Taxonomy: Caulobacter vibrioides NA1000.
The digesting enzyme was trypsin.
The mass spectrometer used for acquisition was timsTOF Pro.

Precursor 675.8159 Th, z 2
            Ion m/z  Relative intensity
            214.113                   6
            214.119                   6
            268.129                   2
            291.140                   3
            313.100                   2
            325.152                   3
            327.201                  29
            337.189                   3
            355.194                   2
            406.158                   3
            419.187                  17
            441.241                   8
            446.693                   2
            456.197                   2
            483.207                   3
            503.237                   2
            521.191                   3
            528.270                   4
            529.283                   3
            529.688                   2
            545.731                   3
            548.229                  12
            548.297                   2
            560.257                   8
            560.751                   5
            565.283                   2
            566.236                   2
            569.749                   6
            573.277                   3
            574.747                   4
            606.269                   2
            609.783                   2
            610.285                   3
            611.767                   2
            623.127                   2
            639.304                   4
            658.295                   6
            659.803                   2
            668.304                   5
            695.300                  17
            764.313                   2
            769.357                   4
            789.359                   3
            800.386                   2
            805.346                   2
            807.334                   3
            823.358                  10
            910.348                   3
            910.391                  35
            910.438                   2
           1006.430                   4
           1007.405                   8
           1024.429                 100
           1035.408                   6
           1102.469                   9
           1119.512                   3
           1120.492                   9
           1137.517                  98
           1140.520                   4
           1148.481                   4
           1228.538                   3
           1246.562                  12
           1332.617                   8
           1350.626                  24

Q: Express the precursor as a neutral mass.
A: Evaluating 2 × (m/z − 1.00728) gives 1349.617 Da.

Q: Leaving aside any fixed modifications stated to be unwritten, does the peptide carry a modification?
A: The answer is no.

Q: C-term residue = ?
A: R = arginine.

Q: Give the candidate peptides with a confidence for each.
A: NVINSQFEEDR (very high)

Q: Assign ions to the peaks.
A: y3 +EDR 419.187 | y4 +E 548.229 | y5 +F 695.300 | y6 +Q 823.358 | y7 +S 910.391 | y8 +N 1024.429 | y9 +I 1137.517 | b2 +NV 214.119 | b3 +I 327.201 | b4 +N 441.241 | b5 +S 528.270 | y6-H2O 805.346 | y7-H2O^2+ 446.693 | y8-H2O 1006.430 | y8-NH3 1007.405 | y9-H2O 1119.512 | y9-NH3 1120.492 | y9-H2O^2+ 560.257 | y9-NH3^2+ 560.751 | y10-H2O^2+ 609.783 | y10-NH3^2+ 610.285 | b6-NH3 639.304 | parent 1350.626 | int. FEE 406.158

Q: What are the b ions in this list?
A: b2, b3, b4 and b5.

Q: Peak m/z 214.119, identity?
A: That peak, m/z 214.119, is b2: the first 2 residues (NV), charge 1+.

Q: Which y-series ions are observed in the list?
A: y3, y4, y5, y6, y7, y8 and y9.

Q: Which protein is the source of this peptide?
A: Large ribosomal subunit protein bL9 (rplI, B8GVN4), residues 159 to 169.